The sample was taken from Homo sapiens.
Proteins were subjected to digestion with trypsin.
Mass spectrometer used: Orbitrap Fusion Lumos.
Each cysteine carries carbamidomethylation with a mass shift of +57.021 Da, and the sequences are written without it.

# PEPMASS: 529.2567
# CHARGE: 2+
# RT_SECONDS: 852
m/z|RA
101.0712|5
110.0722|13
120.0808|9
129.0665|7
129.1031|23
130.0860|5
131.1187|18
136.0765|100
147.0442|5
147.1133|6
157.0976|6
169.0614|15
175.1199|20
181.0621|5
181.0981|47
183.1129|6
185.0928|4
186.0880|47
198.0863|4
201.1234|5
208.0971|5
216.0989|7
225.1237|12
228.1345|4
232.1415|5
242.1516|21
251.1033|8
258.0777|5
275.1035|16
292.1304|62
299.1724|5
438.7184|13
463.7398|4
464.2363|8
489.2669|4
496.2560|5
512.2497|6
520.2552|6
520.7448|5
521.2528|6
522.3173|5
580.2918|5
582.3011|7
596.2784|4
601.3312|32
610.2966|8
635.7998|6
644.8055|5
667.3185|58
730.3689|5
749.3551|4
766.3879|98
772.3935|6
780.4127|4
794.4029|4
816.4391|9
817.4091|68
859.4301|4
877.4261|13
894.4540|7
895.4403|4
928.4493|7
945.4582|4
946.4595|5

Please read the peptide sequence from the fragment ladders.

With m/z 529.2567 and charge 2+, the precursor has a neutral mass of 1056.499 Da.

Reading from the C-terminal end, the y series starts at water plus a proton (19.018):
y1 175.1199: +156.1021 = R
y2 232.1415: +57.0216 = G
y4 496.2560: +264.1145 = a mass that would fit T + Y
y5 610.2966: +114.0406 = N
y6 667.3185: +57.0219 = G
y7 766.3879: +99.0694 = V
y8 894.4540: +128.0661 = Q
Remainder from the last y ion to MH+: 163.05 = Y

Together the steps give YQVGN[264.1145]GR, with each open stretch written as its mass.

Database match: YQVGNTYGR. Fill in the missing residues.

- TY: calculated 264.111, observed 264.1145
The whole peptide comes to 1056.499 Da, against 1056.499 measured.

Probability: 99%
Explained peaks: 101.0712 imm Q | 129.1031 int. VG-CO | 136.0765 imm Y | 157.0976 int. VG | 175.1199 y1 | 198.0863 int. NT-H2O | 216.0989 int. NT | 228.1345 int. QV | 232.1415 y2 | 275.1035 b2-NH3 | 292.1304 b2 | 438.7184 y8-H2O++ | 496.2560 y4 | 520.2552 p-H2O++ | 520.7448 p-NH3++ | 610.2966 y5 | 667.3185 y6 | 749.3551 y7-NH3 | 766.3879 y7 | 877.4261 y8-NH3 | 894.4540 y8